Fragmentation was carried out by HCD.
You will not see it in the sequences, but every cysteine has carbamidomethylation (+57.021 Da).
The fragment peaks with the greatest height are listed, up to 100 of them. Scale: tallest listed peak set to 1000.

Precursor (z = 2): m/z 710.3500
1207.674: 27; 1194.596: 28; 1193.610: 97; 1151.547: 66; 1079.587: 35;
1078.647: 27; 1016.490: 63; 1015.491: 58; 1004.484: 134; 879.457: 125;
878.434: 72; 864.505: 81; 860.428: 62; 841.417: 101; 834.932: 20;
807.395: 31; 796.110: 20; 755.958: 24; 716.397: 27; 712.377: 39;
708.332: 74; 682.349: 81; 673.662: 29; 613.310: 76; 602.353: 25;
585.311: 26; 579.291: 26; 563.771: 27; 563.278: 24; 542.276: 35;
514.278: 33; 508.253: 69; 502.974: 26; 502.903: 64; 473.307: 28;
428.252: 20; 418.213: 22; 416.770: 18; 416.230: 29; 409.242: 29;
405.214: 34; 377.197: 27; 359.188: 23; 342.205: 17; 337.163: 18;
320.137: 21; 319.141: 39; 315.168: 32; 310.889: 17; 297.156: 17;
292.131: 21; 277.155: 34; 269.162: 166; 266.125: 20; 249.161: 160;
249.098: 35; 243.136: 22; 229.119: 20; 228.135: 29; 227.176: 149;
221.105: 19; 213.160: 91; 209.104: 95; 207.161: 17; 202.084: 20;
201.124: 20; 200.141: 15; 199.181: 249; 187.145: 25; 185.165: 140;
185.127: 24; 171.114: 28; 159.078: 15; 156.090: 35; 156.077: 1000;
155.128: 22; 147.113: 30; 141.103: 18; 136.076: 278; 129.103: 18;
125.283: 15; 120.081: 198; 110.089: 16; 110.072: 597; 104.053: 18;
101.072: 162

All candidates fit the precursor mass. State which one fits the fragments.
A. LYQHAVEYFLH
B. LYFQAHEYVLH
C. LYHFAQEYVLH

(A)

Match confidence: fairly high
Interpreted peaks: 101.072: immonium Q, 110.072: immonium H, 120.081: immonium F, 136.076: immonium Y, 156.077: y1+, 171.114: int. AV, 201.124: int. VE-CO, 209.104: int. HA, 229.119: int. VE, 249.161: a2+, 266.125: int. QH, 269.162: y2+, 277.155: b2+, 292.131: int. YQ, 337.163: int. QHA, 405.214: b3+, 416.230: y3+, 508.253: y8++, 514.278: a4+, 542.276: b4+, 563.278: y9-H2O++, 563.771: y9-NH3++, 579.291: y4+, 585.311: a5+, 613.310: b5+, 708.332: y5+, 712.377: b6+, 807.395: y6+, 841.417: b7+, 860.428: y7-H2O+, 878.434: y7+, 1004.484: b8+, 1015.491: y8+, 1016.490: y8+ isotope, 1151.547: b9+